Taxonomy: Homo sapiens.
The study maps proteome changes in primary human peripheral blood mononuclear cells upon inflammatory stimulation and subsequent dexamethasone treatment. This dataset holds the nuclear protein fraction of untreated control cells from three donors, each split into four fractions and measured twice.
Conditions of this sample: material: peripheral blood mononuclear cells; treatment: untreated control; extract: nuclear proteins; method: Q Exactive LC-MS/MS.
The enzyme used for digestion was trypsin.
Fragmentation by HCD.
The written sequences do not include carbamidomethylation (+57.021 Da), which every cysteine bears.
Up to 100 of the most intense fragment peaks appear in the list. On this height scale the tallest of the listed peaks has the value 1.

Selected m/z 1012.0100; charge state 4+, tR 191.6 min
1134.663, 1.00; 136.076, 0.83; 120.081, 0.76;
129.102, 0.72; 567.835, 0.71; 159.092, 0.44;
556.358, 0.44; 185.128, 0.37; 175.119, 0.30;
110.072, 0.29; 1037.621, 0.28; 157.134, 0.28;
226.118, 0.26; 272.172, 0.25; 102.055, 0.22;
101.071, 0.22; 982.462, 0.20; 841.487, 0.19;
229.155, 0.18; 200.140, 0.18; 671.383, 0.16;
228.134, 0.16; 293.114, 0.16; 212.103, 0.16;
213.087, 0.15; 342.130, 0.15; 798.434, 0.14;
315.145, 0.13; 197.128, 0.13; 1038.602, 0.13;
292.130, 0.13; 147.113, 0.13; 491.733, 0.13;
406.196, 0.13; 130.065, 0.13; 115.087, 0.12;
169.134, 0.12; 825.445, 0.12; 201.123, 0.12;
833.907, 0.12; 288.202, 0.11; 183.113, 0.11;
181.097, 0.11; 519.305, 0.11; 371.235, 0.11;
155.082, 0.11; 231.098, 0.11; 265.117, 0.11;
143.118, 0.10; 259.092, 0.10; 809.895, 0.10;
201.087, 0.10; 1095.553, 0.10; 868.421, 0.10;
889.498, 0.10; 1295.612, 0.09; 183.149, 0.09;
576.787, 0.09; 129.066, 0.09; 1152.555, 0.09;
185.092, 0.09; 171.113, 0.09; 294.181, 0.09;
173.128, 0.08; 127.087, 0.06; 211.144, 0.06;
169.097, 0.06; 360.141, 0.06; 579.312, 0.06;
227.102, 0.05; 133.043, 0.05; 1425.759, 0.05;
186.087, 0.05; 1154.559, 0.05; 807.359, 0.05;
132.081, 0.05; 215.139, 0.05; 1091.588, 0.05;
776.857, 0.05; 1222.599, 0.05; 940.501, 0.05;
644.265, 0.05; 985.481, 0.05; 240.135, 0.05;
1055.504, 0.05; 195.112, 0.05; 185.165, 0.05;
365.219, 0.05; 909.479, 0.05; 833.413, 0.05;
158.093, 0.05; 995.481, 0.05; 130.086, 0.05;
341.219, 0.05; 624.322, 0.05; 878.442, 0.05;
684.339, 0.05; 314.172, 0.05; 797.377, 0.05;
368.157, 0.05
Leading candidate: LAEPQLREENDLGLFGYWQTEEYQPPVAVDGKVPR via the M+1 peak
Confidence: high, 90%
Mods: none | Bonds covered: 11 of 34 | Neutral mass: 4044.011 Da (M+1 peak) | Stretches of unproven order: L1-A2, P4-D11, L12-Q24, P26-V27, A28-V29, G31-K32
Ion assignments:
ion	m/z
y1	175.119
y2	272.172
y3	371.235
y5	556.358
y6	671.383
y8	841.487
y10	1037.621
y10++	519.305
y11	1134.663
y11++	567.835
b2	185.128
b3	314.172
b11	1295.612
y1-NH3	158.093
a2	157.134
internal LG-CO	143.118
internal PV-CO	169.134
internal LG	171.113
internal PP	195.112
internal PV	197.128
internal AE	201.087
internal TE-H2O	213.087
internal PQ	226.118
internal EP	227.102
internal TE	231.098
internal EE	259.092
internal EY-CO	265.117
internal YQ	292.130
internal EY	293.114
internal PPV	294.181
internal WQ	315.145
internal TEE-H2O	342.130
internal TEE	360.141
internal PPVA	365.219
internal PPVAVD	579.312
immonium Q	101.071
immonium E	102.055
immonium F	120.081
immonium Y	136.076
immonium W	159.092